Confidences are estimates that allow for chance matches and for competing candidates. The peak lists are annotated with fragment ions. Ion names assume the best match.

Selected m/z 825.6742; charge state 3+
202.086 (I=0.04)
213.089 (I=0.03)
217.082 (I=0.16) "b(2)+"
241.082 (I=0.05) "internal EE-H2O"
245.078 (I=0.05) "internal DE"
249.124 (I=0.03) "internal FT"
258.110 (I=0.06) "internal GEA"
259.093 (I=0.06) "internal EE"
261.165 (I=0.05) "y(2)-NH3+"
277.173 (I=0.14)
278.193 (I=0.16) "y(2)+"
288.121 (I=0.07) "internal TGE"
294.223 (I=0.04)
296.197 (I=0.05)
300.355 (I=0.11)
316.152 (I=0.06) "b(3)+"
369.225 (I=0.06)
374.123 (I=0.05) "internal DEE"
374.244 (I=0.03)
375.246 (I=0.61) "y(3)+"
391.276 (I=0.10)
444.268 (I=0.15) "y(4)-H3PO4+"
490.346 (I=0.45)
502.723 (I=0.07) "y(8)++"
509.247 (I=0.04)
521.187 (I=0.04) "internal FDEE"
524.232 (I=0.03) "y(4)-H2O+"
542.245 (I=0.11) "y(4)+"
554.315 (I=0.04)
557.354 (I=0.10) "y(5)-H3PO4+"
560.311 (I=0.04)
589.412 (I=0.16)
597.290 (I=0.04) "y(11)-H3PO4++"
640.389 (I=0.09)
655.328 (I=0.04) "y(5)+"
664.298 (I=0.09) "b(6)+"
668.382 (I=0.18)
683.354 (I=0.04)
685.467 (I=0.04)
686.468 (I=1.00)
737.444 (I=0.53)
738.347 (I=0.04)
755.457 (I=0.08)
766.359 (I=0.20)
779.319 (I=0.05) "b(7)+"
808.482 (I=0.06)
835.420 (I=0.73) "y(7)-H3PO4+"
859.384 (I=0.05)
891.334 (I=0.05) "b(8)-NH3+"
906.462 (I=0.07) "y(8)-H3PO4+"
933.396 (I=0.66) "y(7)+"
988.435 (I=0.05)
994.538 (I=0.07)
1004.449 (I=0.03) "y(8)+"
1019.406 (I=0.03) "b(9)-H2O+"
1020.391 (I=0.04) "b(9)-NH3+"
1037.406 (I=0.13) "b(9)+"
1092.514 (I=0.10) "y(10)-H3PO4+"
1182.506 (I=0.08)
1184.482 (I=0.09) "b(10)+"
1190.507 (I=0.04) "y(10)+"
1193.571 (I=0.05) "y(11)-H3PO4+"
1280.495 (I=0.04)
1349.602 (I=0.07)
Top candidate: TDVSNFDEEFTGEAPT[Phospho]LS[Phospho]PPR[Label:13C(6)] (prob. 99%)
Molecular formula: C94[13C]6H151N25O44P2 | Calculated mass: 2474.0023 Da | Precursor error: -0.6 ppm | Intensity explained: 51% | Backbone bonds with an ion: 13 of 20 | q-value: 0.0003 | Protein: Serine/threonine-protein kinase N1 (PKN1, Q16512) | Taxon: Homo sapiens

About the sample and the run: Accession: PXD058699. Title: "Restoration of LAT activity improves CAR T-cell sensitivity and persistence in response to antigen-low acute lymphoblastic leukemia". The biological source of the sample is Homo sapiens. Proteolytic enzyme: trypsin. Analysis was carried out on Q Exactive HF-X. These are deconvoluted peaks, so an ion of higher charge, the precursor included, can appear at its 1+ m/z.